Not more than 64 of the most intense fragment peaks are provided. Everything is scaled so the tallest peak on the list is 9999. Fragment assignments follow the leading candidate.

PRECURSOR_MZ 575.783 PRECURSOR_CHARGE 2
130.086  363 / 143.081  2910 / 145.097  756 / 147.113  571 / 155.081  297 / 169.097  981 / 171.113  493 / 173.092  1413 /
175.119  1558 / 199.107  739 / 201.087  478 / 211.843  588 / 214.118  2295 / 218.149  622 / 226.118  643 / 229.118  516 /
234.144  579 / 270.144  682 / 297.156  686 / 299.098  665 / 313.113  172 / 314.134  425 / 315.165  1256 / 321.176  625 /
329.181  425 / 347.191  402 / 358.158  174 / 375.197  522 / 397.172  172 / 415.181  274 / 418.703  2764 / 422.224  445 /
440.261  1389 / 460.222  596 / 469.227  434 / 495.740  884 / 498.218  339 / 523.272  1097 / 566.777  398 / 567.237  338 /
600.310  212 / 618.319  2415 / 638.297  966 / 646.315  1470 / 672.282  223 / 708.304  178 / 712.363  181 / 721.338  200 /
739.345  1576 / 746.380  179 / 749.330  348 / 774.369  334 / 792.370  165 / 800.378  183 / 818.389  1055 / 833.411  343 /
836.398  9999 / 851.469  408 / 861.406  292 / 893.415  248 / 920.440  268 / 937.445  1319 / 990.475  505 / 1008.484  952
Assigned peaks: y1-NH3 = 130.09; b2 = 143.08; int. AT-CO = 145.10; y1 = 147.11; int. AT-H2O = 155.08; int. TP-CO = 171.11; int. AT = 173.09; int. TP = 199.11; b3 = 214.12; y2 = 234.14; int. ATP = 270.14; b4-H2O = 297.16; int. PTD = 314.13; b4 = 315.17; y3 = 321.18; int. TPTD = 415.18; y8++ = 418.70; y4 = 422.22; y9-H2O++ = 460.22; y9++ = 469.23; y10-H2O++ = 495.74; y5 = 523.27; prec-H2O++ = 566.78; y6 = 638.30; y7-H2O = 721.34; y7 = 739.35; y8-H2O = 818.39; y8 = 836.40; y9 = 937.45; y10-H2O = 990.48; y10 = 1008.48
Peptide call: AAATPTDTTSSK - confident, 99%
Modifications: none
Molecular formula: C46H79N13O21
Monoisotopic mass: 1149.5513 Da
Share of listed intensity explained: 68%
Backbone bonds with an ion: 10 of 11
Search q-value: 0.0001
Source protein: Ras-responsive element-binding protein 1 (Rreb1, Q3UH06)
Measured neutral mass: 1149.551 Da

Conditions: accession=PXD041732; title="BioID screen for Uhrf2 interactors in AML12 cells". The specimen is from Mus musculus. enzyme=trypsin. The data come from Q Exactive HF.